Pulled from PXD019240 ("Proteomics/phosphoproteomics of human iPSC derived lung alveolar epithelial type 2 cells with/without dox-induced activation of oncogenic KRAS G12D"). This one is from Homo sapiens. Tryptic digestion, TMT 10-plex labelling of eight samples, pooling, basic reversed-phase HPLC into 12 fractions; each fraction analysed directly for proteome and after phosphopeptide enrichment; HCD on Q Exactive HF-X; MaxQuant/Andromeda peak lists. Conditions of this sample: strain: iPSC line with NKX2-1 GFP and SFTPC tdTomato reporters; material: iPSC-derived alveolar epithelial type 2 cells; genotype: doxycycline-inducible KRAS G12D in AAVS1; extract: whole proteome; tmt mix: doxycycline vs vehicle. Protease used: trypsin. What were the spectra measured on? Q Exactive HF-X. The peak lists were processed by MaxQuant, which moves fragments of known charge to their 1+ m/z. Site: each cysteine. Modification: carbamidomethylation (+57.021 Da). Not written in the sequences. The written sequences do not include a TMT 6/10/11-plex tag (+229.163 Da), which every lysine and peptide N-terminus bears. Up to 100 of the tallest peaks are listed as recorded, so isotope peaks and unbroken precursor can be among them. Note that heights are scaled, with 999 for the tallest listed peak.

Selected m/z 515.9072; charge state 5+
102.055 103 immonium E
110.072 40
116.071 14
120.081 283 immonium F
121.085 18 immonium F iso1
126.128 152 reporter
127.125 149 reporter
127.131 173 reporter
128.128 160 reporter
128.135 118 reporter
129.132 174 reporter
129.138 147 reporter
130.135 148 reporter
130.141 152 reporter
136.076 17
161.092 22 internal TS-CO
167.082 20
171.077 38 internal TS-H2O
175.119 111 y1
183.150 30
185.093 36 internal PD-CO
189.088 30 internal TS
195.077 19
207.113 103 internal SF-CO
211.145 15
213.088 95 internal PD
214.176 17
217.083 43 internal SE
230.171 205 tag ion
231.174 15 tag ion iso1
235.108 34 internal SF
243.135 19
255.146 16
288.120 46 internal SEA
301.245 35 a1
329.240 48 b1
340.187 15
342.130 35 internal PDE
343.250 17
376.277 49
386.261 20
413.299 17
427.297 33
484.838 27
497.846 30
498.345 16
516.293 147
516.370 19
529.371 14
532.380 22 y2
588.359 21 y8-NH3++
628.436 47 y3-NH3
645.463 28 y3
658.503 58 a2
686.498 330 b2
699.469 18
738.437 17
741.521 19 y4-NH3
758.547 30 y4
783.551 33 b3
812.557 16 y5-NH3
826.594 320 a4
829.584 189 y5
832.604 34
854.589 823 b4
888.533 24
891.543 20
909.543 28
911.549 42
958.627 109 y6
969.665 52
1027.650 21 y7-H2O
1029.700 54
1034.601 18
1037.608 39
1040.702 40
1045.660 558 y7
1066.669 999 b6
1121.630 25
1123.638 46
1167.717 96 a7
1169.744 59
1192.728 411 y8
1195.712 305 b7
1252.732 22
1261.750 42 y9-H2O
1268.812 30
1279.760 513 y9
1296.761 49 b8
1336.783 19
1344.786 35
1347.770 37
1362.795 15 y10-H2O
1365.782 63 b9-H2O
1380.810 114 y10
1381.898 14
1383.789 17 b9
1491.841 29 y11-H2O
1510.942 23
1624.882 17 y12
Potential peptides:
  VKPAPDETSFSEALLKR (0.99)
Mods: only the fixed ones; Error: +0.2 ppm; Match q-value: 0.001; From protein: Interleukin enhancer-binding factor 2 (ILF2, Q12905); Protein positions: 44-60; Organism: Homo sapiens; Order not fixed by the main ion series: none